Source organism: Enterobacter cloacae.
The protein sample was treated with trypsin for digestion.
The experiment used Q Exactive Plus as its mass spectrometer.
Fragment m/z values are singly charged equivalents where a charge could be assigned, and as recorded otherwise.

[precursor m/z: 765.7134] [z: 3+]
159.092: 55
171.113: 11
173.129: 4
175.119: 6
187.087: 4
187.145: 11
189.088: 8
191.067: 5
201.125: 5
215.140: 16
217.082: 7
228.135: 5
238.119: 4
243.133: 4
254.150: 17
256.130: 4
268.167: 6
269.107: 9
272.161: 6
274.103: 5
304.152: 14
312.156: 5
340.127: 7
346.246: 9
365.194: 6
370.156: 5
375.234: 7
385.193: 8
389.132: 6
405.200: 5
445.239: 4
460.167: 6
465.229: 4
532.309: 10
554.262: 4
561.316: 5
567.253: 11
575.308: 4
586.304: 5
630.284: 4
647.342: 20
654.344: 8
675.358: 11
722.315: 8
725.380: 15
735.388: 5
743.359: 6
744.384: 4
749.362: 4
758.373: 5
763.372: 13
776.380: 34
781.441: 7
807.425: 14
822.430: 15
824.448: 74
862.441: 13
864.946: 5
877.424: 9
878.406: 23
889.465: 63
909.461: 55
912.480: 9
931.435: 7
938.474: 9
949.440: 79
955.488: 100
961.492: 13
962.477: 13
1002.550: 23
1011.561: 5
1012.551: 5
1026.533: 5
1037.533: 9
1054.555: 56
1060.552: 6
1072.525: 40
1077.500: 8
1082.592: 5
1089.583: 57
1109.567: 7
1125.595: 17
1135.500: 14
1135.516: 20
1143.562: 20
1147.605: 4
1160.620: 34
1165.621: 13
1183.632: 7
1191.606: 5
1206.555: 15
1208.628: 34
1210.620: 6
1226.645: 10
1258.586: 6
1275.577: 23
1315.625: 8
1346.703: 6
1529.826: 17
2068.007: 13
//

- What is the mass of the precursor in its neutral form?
  The neutral mass is 2294.118 Da, from (m/z − 1.00728) × 3.

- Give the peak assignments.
  m/z 346.246: y3
m/z 532.309: y5
m/z 647.342: y6
m/z 776.380: y7
m/z 889.465: y8
m/z 445.239: y8++
m/z 1002.550: y9
m/z 1089.583: y10
m/z 1160.620: y11
m/z 1346.703: y12
m/z 864.946: y16++
m/z 2068.007: y19
m/z 228.135: b2
m/z 365.194: b3
m/z 567.253: b5
m/z 763.372: b7
m/z 878.406: b8
m/z 949.440: b9
m/z 1135.516: b10
m/z 1206.555: b11
m/z 201.125: y2-NH3
m/z 758.373: y7-H2O
m/z 931.435: b9-H2O
m/z 1275.577: b12-H2O
m/z 254.150: int(ASI-H2O)
m/z 272.161: int(ASI)
m/z 312.156: int(DPV)
m/z 340.127: int(HSD)
m/z 159.092: W immonium

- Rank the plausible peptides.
  1. VQHSDPVDAWASIIEDADKAK - almost certain, 99%

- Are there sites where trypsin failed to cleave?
  Missed sites: 1, after K19.

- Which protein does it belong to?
  nitrate reductase (quinone) (DM877_01380, A0A4V1Q711), residues 127 to 147; it is shared, with other genes numbering 4.